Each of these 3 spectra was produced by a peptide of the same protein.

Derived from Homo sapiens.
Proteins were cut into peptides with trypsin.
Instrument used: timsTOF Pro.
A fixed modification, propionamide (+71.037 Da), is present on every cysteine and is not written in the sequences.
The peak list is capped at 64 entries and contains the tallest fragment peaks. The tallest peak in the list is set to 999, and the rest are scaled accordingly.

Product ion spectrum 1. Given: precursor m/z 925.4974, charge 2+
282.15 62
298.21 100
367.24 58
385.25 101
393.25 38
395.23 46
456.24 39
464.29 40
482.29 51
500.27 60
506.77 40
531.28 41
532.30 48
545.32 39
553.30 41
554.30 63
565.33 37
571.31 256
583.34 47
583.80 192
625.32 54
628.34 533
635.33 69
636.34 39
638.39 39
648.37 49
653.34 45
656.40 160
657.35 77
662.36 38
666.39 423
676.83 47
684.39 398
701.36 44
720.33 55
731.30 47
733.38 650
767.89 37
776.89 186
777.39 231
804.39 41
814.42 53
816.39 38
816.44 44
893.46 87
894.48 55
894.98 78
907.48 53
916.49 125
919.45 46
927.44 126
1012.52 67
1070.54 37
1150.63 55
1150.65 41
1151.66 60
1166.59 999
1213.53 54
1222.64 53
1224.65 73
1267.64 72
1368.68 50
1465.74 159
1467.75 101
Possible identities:
  LAISPTTPGPTWPGDALR: 99%
Peak labels:
298.21: b3+
367.24: b4-H2O+
385.25: b4+
464.29: b5-H2O+
482.29: b5+
506.77: y9++
531.28: y5+
565.33: b6-H2O+
583.34: b6+
583.80: y11++
625.32: y12-H2O++
628.34: y6+
656.40: a7+
666.39: b7-H2O+
684.39: b7+
733.38: y14++
767.89: y15-H2O++
776.89: y15++
777.39: y15++ iso1
814.42: y7+
916.49: precursor-H2O++
1012.52: y9+
1166.59: y11+
1222.64: b12+
1267.64: y12+
1368.68: y13+
1465.74: y14+

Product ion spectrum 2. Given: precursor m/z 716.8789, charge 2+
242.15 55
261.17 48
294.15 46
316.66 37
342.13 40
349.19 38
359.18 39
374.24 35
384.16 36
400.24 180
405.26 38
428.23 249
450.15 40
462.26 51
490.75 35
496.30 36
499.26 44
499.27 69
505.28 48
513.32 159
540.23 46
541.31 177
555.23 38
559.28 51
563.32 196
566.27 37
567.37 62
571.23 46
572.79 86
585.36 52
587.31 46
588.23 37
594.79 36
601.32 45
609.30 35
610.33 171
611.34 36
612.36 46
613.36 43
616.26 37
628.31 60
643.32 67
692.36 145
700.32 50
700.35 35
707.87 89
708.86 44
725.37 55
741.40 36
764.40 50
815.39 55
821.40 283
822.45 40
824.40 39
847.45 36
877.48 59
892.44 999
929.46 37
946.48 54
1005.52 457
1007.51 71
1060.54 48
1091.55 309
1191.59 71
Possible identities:
  LGAWLAEETSSLR: 99%
Peak labels:
242.15: b3+
400.24: a4+
428.23: b4+
462.26: y4+
513.32: a5+
541.31: b5+
563.32: y5+
612.36: b6+
692.36: y6+
707.87: precursor-H2O++
741.40: b7+
821.40: y7+
892.44: y8+
1005.52: y9+
1191.59: y10+

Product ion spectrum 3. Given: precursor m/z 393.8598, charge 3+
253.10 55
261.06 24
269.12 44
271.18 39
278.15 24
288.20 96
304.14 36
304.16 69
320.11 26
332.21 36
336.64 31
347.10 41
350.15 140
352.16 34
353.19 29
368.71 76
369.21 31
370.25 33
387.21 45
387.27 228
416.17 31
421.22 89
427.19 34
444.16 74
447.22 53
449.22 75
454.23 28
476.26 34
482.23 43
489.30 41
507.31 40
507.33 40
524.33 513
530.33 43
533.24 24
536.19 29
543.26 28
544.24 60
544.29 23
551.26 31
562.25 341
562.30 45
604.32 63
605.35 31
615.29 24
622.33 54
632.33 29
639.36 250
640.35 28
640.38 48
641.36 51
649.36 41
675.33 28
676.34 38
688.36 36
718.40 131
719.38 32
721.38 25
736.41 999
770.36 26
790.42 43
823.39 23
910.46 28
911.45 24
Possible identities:
  PDGCPDHVLR: 99%
Peak labels:
253.10: internal DH
271.18: y2-NH3+
288.20: y2+
347.10: internal DGC
350.15: internal PDH
352.16: internal DHV
368.71: y6++
370.25: y3-NH3+
387.27: y3+
444.16: b4+
447.22: y7-NH3++
449.22: internal PDHV
507.31: y4-NH3+
524.33: y4+
562.30: internal PDHVL
622.33: y5-NH3+
639.36: y5+
718.40: y6-H2O+
736.41: y6+
910.46: y7+

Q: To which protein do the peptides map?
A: Neurochondrin (NCDN, Q9UBB6).

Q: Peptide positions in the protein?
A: PDGCPDHVLR (95-104), LGAWLAEETSSLR (399-411), LAISPTTPGPTWPGDALR (445-462).

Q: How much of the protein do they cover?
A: A total of 41 of 729 residues (6%).